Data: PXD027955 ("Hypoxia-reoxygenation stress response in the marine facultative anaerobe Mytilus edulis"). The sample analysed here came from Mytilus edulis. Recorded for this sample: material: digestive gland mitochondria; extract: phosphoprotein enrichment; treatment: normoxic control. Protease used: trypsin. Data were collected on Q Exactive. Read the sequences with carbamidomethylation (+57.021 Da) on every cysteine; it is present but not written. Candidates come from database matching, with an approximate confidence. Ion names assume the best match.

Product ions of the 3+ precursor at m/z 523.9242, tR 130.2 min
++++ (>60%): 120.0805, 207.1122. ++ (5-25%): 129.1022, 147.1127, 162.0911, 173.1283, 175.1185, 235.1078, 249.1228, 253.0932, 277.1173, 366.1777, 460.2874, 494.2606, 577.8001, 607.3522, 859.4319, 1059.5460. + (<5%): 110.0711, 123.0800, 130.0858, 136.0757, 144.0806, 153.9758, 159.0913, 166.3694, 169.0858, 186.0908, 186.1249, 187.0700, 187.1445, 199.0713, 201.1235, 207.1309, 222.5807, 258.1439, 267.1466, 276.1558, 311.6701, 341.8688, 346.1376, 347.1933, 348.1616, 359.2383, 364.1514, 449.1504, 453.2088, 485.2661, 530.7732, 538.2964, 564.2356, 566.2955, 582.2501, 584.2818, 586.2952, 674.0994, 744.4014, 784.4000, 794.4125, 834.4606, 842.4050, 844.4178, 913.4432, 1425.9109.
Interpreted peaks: 147.1127 [y1]; 276.1558 [y2]; 347.1933 [y3]; 494.2606 [y4]; 744.4014 [y6]; 859.4319 [y7]; 1059.5460 [y9]; 235.1078 [b2]; 129.1022 [y1-H2O]; 130.0858 [y1-NH3]; 258.1439 [y2-H2O]; 842.4050 [y7-NH3]; 207.1122 [a2]; 173.1283 [internal SI-CO]; 201.1235 [internal SI]; 249.1228 [internal FE-CO]; 253.0932 [internal DH]; 277.1173 [internal FE]; 346.1376 [internal FES-H2O]; 364.1514 [internal FES]; 366.1777 [internal IDH]; 453.2088 [internal SIDH]; 110.0711 [imm(H)]; 120.0805 [imm(F)]
ID: SFFESIDHIFAEK, 98%
Mods: none
Molecular formula: C74H104N16O22
Calculated monoisotopic mass: 1568.7511 Da
Precursor mass error: -0.2 ppm
Matched intensity: 68%
Bonds covered: 8 of 12
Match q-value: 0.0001